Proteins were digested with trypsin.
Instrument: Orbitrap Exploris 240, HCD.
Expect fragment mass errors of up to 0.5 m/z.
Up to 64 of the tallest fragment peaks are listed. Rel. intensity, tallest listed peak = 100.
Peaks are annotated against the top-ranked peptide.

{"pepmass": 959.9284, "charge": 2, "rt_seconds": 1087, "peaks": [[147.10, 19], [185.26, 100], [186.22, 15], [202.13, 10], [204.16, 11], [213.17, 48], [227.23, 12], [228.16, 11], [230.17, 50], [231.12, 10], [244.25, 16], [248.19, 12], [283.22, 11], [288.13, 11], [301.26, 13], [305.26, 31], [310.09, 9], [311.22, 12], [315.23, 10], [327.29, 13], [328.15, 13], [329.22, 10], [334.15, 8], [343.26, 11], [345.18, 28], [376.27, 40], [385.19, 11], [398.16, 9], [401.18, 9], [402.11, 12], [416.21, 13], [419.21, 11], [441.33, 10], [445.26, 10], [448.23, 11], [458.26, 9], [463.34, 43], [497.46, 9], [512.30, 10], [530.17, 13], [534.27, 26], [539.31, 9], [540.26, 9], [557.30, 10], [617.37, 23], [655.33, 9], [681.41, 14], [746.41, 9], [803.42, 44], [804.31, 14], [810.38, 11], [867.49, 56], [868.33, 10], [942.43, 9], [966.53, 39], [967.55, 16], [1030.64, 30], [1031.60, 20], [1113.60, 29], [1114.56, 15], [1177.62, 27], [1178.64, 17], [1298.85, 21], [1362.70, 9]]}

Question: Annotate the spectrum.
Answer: 147.10 is y1 +K, 248.19 is y2 +T, 305.26 is y3 +G, 376.27 is y4 +A, 463.34 is y5 +S, 534.27 is y6 +A, 681.41 is y7 +M[+15.9949], 810.38 is y8 +E, 867.49 is y9 +G, 1030.64 is y10 +Y, 1177.62 is y11 +F, 1362.70 is y13 +GQ, 213.17 is b2 +VI, 327.29 is b3 +N, 557.30 is b5 +DD, 539.31 is b5-H2O, 540.26 is b5-NH3, 185.26 is a2, 868.33 is y9 isotope, 1031.60 is y10 isotope, 1178.64 is y11 isotope

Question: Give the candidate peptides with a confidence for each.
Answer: VINDDGQFYGEM[+15.9949]ASAGTK
Certainty: 99%

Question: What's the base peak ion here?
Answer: The annotation at m/z 185.26 is a2, which stands for the first 2 residues (VI), charge 1+, minus CO.